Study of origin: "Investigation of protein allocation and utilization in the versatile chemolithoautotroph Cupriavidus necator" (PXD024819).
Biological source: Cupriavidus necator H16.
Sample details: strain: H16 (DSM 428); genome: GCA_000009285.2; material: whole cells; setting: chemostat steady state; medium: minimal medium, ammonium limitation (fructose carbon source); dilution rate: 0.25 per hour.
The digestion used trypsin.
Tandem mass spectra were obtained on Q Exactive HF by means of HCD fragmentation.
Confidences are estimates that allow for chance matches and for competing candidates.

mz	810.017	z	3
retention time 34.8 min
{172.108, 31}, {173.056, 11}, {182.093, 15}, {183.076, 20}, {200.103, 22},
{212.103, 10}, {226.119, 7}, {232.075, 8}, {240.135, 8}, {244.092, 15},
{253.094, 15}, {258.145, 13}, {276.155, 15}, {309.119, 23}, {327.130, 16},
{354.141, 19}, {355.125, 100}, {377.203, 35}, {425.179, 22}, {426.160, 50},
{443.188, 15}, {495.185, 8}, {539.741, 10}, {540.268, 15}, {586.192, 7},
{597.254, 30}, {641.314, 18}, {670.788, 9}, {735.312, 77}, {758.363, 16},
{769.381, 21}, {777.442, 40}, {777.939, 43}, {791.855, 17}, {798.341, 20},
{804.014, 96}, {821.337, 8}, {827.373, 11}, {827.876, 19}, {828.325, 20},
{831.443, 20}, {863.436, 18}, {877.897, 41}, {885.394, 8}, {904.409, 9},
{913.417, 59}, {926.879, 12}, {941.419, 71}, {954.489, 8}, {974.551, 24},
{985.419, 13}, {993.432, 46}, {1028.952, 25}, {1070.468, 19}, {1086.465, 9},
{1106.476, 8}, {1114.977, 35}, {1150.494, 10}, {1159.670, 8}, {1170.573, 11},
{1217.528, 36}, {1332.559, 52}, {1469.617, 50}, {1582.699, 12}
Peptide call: QAGDAC(cam)ATAIHDFEGDQTYTEK
Confidence: near certain, 99%
Mods: carbamidomethylation on C6
Molecular formula: C101H150N28O40S
Calculated monoisotopic mass: 2427.0285 Da
Intensity explained: 78%
Cleavages seen: 18 of 21
Protein: DJ-1/PfpI family protein (thiJ, Q0KEM7)
Observed mass: 2427.029 Da
Order not shown by the fragments: G15-Q17, E21-K22
Marked peaks:
ion	m/z
y2	276.155
y3	377.203
y4	540.268
y5	641.314
y8	941.419
y9	1070.468
y10	1217.528
y11	1332.559
y12	1469.617
y12 2+	735.312
y13	1582.699
y13 2+	791.855
y14 2+	827.373
y15 2+	877.897
y16 2+	913.417
y17 2+	993.432
y18 2+	1028.952
y19 2+	1086.465
y20 2+	1114.977
y21 2+	1150.494
b2	200.103
b5	443.188
y2-H2O	258.145
y16-H2O 2+	904.409
b2-H2O	182.093
b2-NH3	183.076
b4-H2O	354.141
b4-NH3	355.125
b5-H2O	425.179
b5-NH3	426.160
b6-NH3	586.192
b9-H2O	828.325
b11-H2O 2+	539.741
b12-H2O 2+	597.254
b13-H2O 2+	670.788
b16-H2O 2+	821.337
a2	172.108
p-H2O 3+	804.014
int(GD)	173.056
int(AC(cam))	232.075
int(DQ)	244.092
int(HD)	253.094
y14 2+ isotope	827.876